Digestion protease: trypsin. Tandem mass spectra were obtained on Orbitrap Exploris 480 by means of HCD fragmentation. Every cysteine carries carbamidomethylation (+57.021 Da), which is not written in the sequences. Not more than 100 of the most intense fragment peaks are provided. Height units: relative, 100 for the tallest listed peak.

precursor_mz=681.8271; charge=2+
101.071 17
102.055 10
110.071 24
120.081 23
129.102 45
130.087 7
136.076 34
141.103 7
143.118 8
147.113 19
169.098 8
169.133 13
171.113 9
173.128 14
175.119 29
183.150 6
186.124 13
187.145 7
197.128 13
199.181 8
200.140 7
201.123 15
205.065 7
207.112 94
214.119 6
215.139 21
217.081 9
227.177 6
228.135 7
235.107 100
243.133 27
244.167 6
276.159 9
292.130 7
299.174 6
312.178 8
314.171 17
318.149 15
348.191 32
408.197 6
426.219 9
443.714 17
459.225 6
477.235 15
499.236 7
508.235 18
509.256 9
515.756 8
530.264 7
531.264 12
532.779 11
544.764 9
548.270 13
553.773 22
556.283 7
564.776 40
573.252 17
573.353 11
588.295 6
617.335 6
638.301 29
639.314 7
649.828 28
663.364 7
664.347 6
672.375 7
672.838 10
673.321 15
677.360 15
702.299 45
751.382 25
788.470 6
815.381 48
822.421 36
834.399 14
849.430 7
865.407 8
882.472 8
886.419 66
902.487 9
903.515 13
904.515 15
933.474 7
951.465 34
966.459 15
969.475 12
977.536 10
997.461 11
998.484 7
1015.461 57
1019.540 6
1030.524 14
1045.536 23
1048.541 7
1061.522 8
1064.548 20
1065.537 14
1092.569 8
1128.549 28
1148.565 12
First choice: SFLEALEM[+15.9949]NHR (prob. 99%)
Modifications: oxidation on M8 | Matched intensity: 57% | Bond coverage: 9 of 10 | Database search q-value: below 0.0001 | Order taken from the database: S1-F2
Peak assignments: imm E = 102.055 | imm H = 110.071 | imm F = 120.081 | y1 = 175.119 | a2 = 207.112 | LE-CO internal = 215.139 | b2 = 235.107 | LE internal = 243.133 | y2 = 312.178 | LEA internal = 314.171 | b3 = 348.191 | y6^2 = 408.197 | y3 = 426.219 | y7^2 = 443.714 | b4-H2O = 459.225 | b4 = 477.235 | y8^2 = 508.235 | y4-CH4SO = 509.256 | b5-H2O = 530.264 | y9-CH4SO^2 = 532.779 | b5 = 548.270 | y9^2 = 564.776 | y4 = 573.252 | y5-CH4SO = 638.301 | prec-CH4SO^2 = 649.828 | y5 = 702.299 | y6-CH4SO = 751.382 | y6 = 815.381 | y7-CH4SO = 822.421 | y7 = 886.419 | y8-CH4SO = 951.465 | y8 = 1015.461 | y9-CH4SO = 1064.548 | y9 = 1128.549